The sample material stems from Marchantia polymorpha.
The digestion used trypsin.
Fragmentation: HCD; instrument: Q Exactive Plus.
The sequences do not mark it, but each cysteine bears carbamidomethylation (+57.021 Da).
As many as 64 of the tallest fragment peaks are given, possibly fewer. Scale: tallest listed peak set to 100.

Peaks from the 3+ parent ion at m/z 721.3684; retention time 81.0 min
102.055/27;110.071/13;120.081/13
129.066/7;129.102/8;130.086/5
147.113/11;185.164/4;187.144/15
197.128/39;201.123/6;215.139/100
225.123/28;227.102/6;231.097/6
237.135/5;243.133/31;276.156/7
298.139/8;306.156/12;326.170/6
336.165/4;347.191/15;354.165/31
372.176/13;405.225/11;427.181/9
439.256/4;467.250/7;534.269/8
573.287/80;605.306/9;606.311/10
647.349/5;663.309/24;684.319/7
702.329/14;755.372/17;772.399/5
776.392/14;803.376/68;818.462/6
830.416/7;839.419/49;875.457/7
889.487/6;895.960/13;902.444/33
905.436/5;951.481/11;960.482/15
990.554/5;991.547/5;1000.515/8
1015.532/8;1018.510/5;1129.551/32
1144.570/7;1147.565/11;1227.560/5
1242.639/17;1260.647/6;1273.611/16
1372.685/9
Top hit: EIELPAHVEEIVTEPEAEK, probability 99%
Mods: none
Measured neutral mass: 2161.083 Da
Fragment ions:
147.113: y(1)
276.156: y(2)
347.191: y(3)
573.287: y(5)
702.329: y(6)
803.376: y(7)
902.444: y(8)
1015.532: y(9)
1144.570: y(10)
1273.611: y(11)
1372.685: y(12)
755.372: y(13)++
839.419: y(15)++
895.960: y(16)++
960.482: y(17)++
243.133: b(2)
372.176: b(3)
1018.510: b(9)
1147.565: b(10)
1260.647: b(11)
129.102: y(1)-H2O
130.086: y(1)-NH3
684.319: y(6)-H2O
830.416: y(15)-H2O++
951.481: y(17)-H2O++
225.123: b(2)-H2O
354.165: b(3)-H2O
467.250: b(4)-H2O
772.399: b(7)-H2O
1000.515: b(9)-H2O
1129.551: b(10)-H2O
1242.639: b(11)-H2O
102.055: a(1)
215.139: a(2)
201.123: internal VT
227.102: internal EP
231.097: internal TE
237.135: internal HV
298.139: internal PEA
306.156: internal PAH
405.225: internal PAHV
427.181: internal EPEA
534.269: internal PAHVE
663.309: internal PAHVEE
110.071: imm(H)